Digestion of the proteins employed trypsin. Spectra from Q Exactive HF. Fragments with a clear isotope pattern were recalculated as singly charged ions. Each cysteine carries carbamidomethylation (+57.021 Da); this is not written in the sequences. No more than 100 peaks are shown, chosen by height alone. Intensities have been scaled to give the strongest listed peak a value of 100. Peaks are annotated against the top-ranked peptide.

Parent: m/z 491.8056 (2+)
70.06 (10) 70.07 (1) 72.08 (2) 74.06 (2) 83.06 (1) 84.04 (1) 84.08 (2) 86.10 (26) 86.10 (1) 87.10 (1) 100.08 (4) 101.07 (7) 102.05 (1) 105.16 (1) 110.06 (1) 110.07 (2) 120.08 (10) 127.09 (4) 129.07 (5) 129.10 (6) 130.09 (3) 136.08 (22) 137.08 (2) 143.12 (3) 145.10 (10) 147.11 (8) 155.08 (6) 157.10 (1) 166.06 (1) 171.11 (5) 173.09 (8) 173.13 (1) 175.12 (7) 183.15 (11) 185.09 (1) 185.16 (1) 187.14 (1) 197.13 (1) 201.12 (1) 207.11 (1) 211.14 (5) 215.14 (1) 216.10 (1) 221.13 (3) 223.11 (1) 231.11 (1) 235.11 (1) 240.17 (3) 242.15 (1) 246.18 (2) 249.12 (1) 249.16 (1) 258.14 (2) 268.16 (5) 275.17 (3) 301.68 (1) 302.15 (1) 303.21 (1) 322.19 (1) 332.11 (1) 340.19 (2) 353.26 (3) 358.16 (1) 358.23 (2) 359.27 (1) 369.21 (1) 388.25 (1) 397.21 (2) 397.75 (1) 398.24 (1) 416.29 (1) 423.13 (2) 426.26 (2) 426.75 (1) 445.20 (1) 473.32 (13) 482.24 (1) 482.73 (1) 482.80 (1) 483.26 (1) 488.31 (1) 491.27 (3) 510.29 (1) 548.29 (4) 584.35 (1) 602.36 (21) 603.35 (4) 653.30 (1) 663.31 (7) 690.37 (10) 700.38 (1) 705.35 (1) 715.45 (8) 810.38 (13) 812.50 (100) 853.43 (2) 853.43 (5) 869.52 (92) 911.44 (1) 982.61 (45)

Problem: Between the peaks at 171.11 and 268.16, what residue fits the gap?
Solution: Taking the difference yields 97.05, in agreement with proline (P), residue mass 97.05.

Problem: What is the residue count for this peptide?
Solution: The peptide has 9 residues.

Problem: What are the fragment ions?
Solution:
m/z 175.12: y1 +R
m/z 303.21: y2 +K
m/z 416.29: y3 +L
m/z 473.32: y4 +G
m/z 602.36: y5 +E
m/z 301.68: y5++
m/z 715.45: y6 +I
m/z 358.23: y6++
m/z 812.50: y7 +P
m/z 869.52: y8 +G
m/z 171.11: b2 +IG
m/z 268.16: b3 +P
m/z 510.29: b5 +IE
m/z 584.35: y5-H2O
m/z 397.75: y7-H2O++
m/z 398.24: y7-NH3++
m/z 426.26: y8-H2O++
m/z 426.75: y8-NH3++
m/z 143.12: a2
m/z 240.17: a3
m/z 482.80: precursor-H2O++
m/z 982.61: precursor
m/z 127.09: internal GP-CO
m/z 155.08: internal GP
m/z 183.15: internal PI-CO
m/z 211.14: internal PI
m/z 340.19: internal PIE
m/z 397.21: internal GPIE
m/z 70.06: imm P
m/z 84.04: imm E-H2O
m/z 84.08: imm K-NH3
m/z 86.10: imm L/I
m/z 102.05: imm E
m/z 87.10: imm L/I isotope

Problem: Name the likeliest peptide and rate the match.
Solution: IGPIEGLKR (0.99)

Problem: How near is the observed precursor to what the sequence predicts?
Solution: With a calculated m/z of 491.8058, the error comes to -0.5 ppm.

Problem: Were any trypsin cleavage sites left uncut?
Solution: Missed sites: 1, after K8.

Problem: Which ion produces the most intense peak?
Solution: The annotation at m/z 812.50 is y7, which stands for the last 7 residues (PIEGLKR), charge 1+.

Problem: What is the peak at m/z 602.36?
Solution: m/z 602.36 is y5: the last 5 residues (EGLKR), charge 1+.